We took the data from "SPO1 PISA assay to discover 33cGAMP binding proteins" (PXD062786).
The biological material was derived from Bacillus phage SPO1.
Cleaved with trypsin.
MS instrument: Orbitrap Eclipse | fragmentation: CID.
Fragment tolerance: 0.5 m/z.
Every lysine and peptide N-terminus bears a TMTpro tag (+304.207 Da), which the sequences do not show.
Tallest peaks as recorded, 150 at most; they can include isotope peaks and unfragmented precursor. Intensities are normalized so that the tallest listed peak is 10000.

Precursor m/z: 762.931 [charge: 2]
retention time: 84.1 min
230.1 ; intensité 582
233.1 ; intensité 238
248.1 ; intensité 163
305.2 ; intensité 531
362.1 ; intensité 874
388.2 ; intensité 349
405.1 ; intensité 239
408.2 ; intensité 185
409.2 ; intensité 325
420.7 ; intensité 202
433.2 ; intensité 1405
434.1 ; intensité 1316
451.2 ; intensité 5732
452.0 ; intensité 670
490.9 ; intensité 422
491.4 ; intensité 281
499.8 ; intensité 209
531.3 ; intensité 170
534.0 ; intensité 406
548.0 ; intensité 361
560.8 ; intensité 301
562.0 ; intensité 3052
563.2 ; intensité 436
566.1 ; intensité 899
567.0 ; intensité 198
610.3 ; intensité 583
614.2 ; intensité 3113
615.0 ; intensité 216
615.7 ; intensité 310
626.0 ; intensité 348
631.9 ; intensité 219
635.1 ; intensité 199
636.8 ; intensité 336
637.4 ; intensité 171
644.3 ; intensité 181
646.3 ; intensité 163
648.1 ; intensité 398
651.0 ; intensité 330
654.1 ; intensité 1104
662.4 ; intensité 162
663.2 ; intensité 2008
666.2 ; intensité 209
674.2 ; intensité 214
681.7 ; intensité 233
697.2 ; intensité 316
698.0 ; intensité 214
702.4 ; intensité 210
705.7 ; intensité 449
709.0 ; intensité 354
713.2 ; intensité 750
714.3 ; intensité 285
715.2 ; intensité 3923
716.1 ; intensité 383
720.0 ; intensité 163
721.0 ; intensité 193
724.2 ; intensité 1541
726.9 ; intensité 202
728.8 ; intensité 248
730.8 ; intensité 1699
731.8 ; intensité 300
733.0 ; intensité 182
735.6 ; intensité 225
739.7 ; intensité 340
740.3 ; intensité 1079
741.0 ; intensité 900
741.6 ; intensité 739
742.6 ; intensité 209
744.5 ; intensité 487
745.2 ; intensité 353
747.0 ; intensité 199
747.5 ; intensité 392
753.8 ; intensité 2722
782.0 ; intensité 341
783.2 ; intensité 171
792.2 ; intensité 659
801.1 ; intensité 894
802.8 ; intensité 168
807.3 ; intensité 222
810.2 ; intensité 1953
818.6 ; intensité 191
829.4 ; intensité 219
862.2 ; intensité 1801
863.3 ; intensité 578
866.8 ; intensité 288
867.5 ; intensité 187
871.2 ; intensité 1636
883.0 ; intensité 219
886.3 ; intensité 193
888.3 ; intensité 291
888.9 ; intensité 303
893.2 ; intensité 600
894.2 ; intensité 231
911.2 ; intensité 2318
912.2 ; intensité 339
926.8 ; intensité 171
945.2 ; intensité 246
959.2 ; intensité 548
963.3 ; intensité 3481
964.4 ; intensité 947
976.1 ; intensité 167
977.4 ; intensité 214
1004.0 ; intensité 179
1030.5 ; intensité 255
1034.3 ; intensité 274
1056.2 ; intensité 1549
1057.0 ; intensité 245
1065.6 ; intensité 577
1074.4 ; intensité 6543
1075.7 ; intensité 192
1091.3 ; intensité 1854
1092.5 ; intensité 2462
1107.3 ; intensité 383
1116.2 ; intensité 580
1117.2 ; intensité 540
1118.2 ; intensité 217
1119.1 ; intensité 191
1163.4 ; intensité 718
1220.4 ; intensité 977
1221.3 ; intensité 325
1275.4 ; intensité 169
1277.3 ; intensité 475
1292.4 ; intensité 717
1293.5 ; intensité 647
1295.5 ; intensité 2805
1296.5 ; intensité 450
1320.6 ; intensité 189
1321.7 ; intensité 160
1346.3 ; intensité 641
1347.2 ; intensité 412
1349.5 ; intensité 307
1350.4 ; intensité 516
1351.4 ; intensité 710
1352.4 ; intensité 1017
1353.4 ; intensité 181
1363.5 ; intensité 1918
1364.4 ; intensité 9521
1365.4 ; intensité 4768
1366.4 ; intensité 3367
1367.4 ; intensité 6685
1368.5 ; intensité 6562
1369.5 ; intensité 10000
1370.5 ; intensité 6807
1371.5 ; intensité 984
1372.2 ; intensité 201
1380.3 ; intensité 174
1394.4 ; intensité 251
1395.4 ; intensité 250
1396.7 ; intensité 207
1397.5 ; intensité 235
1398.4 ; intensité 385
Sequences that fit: {"GAETFTYK": "99%"}
Theoretical neutral mass: 1523.8481 Da
Observed mass: 1523.847 Da
Residues the ladder does not order: none
Ion assignments: 362.1 b1, 405.1 a2, 433.2 b2, 451.2 y1, 452.0 y1+i, 562.0 b3, 563.2 b3+i, 614.2 y2, 615.0 y2+i, 663.2 b4, 697.2 y3-H2O, 715.2 y3, 716.1 y3+i, 753.8 prec-H2O²⁺, 792.2 b5-H2O, 810.2 b5, 862.2 y4, 863.3 y4+i, 893.2 b6-H2O, 894.2 b6-H2O+i, 911.2 b6, 912.2 b6+i, 963.3 y5, 964.4 y5+i, 1056.2 b7-H2O, 1057.0 b7-H2O+i, 1074.4 b7, 1092.5 y6, 1163.4 y7